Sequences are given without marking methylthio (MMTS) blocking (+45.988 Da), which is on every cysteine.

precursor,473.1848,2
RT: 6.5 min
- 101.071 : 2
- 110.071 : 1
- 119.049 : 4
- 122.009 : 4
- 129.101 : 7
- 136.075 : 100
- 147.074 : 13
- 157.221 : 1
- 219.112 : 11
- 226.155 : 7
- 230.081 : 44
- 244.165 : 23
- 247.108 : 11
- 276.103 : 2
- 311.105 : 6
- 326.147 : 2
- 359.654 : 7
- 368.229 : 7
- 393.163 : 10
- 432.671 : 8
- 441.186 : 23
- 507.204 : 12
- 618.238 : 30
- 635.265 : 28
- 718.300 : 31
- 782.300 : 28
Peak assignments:
mz,ion
244.165,y2 +PK
393.163,y3 +C
507.204,y4 +N
635.265,y5 +Q
782.300,y6 +M(+15.99)
311.105,b2 +YM(+15.99)
129.101,y1-H2O
226.155,y2-H2O
618.238,y5-NH3
718.300,y6-CH4SO
247.108,b2-CH4SO
441.186,precursor-CH4SO^2+
276.103,int. M(+15.99)Q
101.071,imm Q
136.075,imm Y
Leading candidate: YM(+15.99)QNCPK, high, 99%
Chemical formula: C38H60N10O12S3
Precursor mass error: -0.4 ppm
Explained intensity: 76%
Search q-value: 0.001
Source protein: Mucin-5B (MUC5B, Q9HC84)
Observed mass: 944.355 Da
Residues the ladder does not order: P6-K7

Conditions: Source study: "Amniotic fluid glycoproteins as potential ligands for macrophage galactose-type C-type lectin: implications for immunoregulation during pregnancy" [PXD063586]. Organism of origin: Homo sapiens. Sample details: material: amniotic fluid. The digesting enzyme was trypsin. The instrument was Orbitrap Exploris 480.